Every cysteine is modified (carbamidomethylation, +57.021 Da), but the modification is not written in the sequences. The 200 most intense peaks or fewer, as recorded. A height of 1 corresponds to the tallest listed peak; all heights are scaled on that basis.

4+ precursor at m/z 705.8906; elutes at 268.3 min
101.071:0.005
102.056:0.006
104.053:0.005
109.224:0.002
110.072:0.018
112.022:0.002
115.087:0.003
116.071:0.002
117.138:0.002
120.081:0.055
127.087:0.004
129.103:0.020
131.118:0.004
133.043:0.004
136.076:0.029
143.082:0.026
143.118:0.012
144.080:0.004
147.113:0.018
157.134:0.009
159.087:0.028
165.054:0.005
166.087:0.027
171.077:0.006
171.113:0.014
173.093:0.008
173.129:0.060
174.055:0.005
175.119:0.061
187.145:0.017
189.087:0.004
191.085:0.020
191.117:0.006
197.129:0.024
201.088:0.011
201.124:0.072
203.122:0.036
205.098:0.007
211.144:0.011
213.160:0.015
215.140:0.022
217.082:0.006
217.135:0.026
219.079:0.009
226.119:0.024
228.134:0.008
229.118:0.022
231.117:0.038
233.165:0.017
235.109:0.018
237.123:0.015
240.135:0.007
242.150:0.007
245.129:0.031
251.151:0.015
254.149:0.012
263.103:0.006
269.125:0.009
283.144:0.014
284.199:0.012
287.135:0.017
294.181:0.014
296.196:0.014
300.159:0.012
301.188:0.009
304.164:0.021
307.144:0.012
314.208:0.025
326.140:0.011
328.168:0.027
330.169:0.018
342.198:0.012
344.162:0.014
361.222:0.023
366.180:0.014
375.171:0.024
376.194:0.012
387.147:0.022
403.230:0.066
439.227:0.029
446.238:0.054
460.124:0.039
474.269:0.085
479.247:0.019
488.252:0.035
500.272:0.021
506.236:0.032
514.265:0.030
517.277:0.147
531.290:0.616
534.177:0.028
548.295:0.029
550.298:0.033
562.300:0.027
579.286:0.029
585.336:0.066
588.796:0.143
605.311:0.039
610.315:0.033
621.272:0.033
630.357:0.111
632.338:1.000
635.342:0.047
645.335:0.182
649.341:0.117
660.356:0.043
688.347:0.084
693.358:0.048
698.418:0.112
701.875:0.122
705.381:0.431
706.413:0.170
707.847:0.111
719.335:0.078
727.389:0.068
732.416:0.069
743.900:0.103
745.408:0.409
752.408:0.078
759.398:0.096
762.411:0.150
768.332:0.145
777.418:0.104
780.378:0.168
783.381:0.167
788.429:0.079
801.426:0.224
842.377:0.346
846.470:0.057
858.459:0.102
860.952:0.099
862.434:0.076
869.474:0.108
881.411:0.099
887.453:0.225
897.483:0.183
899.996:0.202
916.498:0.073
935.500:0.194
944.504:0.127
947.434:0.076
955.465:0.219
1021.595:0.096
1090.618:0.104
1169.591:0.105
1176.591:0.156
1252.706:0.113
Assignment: SLLPTTHLVQFHDLLTASTLTGAVER
Est. probability: 90%
Alternative assignments: none found
PTMs: none
Calculated monoisotopic mass: 2819.5181 Da
Precursor error: +5.4 ppm
Bonds covered: 10 of 25
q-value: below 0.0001
Taxon: Toxoplasma gondii
Measured neutral mass: 2819.533 Da
Stretches of unproven order: S1-L2, P4-Q10, F11-S18, T19-L20
Ion assignments:
immonium Q: 101.071
immonium E: 102.056
immonium H: 110.072
immonium F: 120.081
a2: 173.129
y1: 175.119
b2: 201.124
internal-GAV: 228.134
y2-NH3: 287.135
b3-H2O: 296.196
y2: 304.164
b3: 314.208
internal-HDL: 366.180
y3: 403.230
y4: 474.269
y5-NH3: 514.265
y5: 531.290
internal-PTTHL: 550.298
y6: 632.338
y8: 846.470
b16-H2O++: 899.996
b10: 1090.618

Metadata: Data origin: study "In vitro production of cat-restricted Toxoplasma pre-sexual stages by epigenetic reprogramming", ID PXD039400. The study covers Homo sapiens and Toxoplasma gondii RH. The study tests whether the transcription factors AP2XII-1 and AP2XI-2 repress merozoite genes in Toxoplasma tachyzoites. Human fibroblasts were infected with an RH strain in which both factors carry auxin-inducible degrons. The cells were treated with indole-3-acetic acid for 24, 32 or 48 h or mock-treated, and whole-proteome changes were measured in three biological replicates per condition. Sample conditions: strain: RH AP2XII-1 mAID / AP2XI-2 mAID; material: infected human foreskin fibroblast cells; genotype: AP2XII-1 and AP2XI-2 conditional double knockdown (auxin-inducible degron); treatment: indole-3-acetic acid (AP2 depletion); time: 48 h; medium: DMEM with 10% fetal bovine serum. Peptides were generated by digestion with trypsin. For these measurements the instrument was Q Exactive HF.